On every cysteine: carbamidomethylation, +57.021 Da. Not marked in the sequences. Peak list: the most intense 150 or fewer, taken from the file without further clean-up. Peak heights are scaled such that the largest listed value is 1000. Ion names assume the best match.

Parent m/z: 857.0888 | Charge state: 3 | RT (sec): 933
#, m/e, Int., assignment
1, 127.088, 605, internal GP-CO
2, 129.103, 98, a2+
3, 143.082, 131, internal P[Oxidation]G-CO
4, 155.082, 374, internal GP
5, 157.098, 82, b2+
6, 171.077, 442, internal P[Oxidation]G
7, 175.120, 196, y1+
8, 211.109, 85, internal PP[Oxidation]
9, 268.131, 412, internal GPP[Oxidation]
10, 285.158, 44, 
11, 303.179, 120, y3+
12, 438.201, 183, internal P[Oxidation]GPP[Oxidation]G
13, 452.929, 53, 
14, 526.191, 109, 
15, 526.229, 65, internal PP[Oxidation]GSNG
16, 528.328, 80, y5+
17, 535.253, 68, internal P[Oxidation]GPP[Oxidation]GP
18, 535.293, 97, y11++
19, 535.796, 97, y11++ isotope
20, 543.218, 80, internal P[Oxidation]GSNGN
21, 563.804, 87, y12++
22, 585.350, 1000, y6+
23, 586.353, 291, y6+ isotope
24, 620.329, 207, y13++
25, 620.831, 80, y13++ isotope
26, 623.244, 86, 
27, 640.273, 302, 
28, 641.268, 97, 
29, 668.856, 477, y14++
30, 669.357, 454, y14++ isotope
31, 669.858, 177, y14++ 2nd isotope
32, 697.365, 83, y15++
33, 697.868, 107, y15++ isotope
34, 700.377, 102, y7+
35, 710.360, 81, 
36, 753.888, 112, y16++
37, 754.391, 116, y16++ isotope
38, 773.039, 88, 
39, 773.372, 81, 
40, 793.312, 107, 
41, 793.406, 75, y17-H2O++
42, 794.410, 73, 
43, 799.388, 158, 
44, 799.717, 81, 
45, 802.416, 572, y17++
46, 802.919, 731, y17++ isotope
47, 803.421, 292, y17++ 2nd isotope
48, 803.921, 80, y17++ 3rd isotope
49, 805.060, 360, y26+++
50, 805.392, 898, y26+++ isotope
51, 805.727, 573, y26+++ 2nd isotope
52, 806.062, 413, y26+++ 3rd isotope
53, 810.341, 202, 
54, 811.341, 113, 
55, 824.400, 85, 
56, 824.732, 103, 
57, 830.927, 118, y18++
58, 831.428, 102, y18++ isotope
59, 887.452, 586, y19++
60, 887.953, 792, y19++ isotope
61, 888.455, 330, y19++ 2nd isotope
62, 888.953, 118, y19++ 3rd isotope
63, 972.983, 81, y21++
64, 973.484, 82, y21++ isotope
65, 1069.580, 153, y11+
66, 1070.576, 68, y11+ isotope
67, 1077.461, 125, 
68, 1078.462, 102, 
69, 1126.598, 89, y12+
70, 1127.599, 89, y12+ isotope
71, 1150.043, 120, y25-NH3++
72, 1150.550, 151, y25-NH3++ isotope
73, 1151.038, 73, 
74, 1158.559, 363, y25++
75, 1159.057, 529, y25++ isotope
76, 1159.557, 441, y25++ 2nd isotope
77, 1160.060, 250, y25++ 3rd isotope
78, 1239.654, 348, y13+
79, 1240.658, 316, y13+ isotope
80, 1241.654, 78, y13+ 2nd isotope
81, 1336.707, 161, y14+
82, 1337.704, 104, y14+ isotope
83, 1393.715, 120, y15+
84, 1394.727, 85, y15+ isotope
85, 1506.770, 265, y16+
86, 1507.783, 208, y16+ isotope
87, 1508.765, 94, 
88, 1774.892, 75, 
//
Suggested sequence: VGPP[Oxidation]GSNGNP[Oxidation]GPP[Oxidation]GPP[Oxidation]GPSGKDGPKGAR (prob. 70%) or other (prob. 30%)
Precursor neutral mass: 2568.245 Da

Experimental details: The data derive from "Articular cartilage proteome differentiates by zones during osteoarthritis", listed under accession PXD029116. The sample was sourced from Homo sapiens. The sample: material: articular cartilage; extract: superficial zone. Peptides were produced with trypsin as the protease. What were the spectra measured on? Q Exactive.